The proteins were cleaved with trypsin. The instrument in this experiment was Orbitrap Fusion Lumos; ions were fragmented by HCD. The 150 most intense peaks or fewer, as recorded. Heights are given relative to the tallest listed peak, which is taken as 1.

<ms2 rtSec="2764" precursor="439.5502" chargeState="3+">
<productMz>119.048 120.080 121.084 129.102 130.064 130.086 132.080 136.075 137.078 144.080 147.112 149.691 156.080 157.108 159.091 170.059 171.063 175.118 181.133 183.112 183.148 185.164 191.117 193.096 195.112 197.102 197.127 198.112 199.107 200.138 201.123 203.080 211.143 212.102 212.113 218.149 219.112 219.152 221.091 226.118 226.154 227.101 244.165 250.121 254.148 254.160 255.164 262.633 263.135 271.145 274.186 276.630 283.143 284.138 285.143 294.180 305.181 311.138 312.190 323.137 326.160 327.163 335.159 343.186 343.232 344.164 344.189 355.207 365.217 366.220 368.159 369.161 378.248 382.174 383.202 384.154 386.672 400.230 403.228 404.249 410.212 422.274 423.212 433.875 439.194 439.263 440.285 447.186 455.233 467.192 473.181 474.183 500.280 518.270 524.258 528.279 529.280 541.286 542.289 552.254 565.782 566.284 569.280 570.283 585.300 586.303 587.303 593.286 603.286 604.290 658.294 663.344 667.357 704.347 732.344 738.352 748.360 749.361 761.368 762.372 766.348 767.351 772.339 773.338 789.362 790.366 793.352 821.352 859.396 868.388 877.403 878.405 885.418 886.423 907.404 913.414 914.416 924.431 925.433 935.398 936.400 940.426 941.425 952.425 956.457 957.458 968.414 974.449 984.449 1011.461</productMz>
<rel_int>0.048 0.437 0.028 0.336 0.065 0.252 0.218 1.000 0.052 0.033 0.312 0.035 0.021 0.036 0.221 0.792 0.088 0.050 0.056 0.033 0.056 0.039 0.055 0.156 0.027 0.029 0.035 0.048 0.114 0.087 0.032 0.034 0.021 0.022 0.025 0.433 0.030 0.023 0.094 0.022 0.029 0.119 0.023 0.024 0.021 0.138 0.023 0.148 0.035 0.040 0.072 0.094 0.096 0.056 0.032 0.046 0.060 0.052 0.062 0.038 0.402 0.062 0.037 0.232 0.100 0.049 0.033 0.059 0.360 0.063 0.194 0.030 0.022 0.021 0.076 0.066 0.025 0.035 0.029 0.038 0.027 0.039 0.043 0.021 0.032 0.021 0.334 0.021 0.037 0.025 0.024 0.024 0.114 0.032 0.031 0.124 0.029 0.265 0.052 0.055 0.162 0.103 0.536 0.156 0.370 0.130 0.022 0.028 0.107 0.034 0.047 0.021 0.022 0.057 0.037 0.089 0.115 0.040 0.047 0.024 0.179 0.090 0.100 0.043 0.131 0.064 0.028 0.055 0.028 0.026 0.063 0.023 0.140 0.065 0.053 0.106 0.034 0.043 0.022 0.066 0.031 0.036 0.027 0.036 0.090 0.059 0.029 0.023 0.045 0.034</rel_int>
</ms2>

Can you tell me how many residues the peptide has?
Residues: 10.

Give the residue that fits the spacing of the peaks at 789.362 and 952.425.
The gap is 163.063, which matches tyrosine (Y), residue mass 163.063.

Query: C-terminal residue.
K, lysine.

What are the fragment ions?
136.075,immonium Y
569.280,b4
120.080,immonium F
218.149,y2
326.160,b2-17
585.300,y5
365.217,y3
129.102,y1-18
147.112,y1
541.286,a4
130.086,y1-17
343.186,b2
159.091,immonium W
368.159,int. GYF
565.782,y9^2+
193.096,int. YG-28
570.283,b4 isotope
254.160,int. RP
789.362,b6
586.303,y5 isotope
528.279,y4
227.101,int. PE
748.360,y6
199.107,int. PE-28
566.284,y9^2+ isotope
772.339,b6-17
283.143,int. YF-28
276.630,b4-17^2+
221.091,int. YG
200.138,y2-18
383.202,int. RPE
935.398,b7-17
384.154,int. YGY
790.366,b6 isotope
877.403,y7
366.220,y3 isotope
327.163,b2-17 isotope
704.347,a5
191.117,int. FA-28
552.254,b4-17
542.289,a4 isotope
311.138,int. YF
137.078,immonium Y isotope
761.368,a6
773.338,b6-17 isotope
924.431,a7
423.212,b3-17
749.361,y6 isotope
732.344,b5
952.425,b7
183.112,y3^2+
344.189,b2 isotope
439.194,int. GYFA
201.123,y2-17
936.400,b7-17 isotope
219.112,int. FA
369.161,int. GYF isotope
529.280,y4 isotope
859.396,y7-18
121.084,immonium F isotope
386.672,b6-17^2+
762.372,a6 isotope
974.449,y8
219.152,y2 isotope
255.164,int. RP isotope
878.405,y7 isotope
925.433,a7 isotope
587.303,y5 2nd isotope
447.186,int. PEYG
433.875,parent-17^3+
382.174,int. YFA

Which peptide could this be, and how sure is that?
- WRPEYGYFAK (99%)

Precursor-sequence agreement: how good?
Theoretical m/z 439.5523; mass error -4.7 ppm.